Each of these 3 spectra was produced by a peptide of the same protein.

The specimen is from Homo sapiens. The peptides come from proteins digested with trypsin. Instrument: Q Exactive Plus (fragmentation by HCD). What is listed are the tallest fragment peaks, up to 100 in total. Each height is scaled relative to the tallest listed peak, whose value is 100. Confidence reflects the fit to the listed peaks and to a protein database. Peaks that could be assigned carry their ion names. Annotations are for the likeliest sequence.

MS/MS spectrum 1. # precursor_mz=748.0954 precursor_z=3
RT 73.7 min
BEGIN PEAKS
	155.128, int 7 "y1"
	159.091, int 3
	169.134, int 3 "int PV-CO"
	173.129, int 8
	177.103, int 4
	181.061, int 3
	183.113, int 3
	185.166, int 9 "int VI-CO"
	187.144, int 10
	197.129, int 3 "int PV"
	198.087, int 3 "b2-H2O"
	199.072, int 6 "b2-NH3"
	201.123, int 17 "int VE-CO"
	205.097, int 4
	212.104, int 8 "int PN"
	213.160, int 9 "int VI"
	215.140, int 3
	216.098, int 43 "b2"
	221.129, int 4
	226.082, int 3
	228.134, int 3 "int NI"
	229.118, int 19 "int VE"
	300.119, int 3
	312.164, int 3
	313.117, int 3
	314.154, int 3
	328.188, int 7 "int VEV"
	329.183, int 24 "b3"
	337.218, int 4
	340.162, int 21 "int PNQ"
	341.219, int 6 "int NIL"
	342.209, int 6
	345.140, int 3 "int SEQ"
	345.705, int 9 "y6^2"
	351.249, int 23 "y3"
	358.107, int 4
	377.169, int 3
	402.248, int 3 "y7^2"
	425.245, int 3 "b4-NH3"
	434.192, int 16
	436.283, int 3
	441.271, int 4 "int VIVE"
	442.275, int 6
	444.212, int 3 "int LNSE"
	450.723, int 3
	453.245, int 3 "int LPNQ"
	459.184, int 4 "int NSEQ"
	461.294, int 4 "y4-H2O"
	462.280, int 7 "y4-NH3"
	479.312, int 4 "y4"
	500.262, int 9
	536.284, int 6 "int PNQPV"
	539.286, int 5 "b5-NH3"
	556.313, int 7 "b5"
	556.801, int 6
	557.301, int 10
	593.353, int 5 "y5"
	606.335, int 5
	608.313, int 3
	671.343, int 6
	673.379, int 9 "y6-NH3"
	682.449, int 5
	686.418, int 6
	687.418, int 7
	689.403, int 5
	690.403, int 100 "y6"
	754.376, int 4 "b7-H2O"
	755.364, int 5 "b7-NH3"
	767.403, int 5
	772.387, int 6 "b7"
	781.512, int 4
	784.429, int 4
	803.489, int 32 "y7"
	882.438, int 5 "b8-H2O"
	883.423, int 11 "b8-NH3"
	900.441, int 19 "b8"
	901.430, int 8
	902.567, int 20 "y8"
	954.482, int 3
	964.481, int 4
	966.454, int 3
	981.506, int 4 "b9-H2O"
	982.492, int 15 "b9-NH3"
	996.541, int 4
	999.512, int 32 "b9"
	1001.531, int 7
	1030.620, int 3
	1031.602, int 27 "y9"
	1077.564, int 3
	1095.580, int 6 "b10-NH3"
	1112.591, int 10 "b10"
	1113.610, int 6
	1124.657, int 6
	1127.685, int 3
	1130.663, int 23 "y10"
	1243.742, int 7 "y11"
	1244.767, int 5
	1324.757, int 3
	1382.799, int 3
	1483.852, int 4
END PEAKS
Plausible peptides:
#1 TNILNSEQVIVEVLPNQPVK(+8.01) [confident, 99%]

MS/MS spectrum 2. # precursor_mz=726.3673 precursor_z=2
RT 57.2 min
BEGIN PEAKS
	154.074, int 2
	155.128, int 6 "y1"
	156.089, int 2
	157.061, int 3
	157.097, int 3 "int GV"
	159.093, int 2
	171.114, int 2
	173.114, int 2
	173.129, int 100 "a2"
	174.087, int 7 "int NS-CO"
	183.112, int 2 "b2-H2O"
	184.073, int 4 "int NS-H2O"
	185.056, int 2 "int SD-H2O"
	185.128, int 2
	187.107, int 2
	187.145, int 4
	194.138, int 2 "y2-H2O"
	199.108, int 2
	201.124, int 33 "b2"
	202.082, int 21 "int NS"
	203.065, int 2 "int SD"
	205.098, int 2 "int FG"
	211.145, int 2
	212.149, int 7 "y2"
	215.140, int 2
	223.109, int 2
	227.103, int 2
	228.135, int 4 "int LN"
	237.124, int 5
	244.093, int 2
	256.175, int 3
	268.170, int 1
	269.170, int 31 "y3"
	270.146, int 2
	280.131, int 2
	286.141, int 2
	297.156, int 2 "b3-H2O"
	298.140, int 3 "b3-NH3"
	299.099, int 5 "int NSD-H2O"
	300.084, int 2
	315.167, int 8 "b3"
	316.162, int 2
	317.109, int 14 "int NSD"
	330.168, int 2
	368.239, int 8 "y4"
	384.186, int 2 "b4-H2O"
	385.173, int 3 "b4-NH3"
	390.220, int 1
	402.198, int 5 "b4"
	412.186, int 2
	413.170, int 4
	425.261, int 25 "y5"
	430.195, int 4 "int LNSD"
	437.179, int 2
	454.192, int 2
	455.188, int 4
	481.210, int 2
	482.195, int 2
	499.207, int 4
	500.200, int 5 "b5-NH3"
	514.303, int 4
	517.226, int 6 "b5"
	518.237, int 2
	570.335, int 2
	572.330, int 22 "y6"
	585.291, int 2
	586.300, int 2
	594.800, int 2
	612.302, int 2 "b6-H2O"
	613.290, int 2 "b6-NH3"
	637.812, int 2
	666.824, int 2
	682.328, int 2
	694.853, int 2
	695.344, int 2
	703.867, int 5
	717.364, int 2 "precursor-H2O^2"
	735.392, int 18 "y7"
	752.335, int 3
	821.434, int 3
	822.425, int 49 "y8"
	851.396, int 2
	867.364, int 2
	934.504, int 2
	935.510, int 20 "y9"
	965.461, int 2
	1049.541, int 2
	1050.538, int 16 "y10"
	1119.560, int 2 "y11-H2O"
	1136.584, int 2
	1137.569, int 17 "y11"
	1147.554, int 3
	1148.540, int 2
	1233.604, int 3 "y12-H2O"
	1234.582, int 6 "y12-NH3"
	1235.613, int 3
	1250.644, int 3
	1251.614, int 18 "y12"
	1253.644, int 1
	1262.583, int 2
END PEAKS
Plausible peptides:
#1 SLNSDISYFGVGGK(+8.01) [confident, 99%]

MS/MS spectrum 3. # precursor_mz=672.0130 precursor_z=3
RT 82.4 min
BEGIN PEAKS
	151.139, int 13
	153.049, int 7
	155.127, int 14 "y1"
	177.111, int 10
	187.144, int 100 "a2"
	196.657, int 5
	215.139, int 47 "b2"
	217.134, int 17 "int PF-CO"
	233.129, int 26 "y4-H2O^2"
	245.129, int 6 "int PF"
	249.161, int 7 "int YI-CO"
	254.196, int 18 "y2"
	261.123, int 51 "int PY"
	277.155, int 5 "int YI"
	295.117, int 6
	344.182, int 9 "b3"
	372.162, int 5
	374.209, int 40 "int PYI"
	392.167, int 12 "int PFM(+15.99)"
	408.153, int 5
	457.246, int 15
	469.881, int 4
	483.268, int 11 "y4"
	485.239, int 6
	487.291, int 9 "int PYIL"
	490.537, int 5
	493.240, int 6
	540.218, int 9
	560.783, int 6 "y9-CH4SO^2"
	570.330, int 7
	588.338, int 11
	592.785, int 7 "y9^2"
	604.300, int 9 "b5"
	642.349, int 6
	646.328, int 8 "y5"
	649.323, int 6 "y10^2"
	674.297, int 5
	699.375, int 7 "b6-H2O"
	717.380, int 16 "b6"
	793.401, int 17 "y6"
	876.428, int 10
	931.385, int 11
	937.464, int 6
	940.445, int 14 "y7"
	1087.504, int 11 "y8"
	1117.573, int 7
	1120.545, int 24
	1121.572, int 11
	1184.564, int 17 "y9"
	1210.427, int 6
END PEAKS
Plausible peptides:
#1 TLEPYILPFM(+15.99)FYNDVK(+8.01) [confident, 99%]

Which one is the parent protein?
Structural maintenance of chromosomes flexible hinge domain-containing protein 1 (SMCHD1, A6NHR9).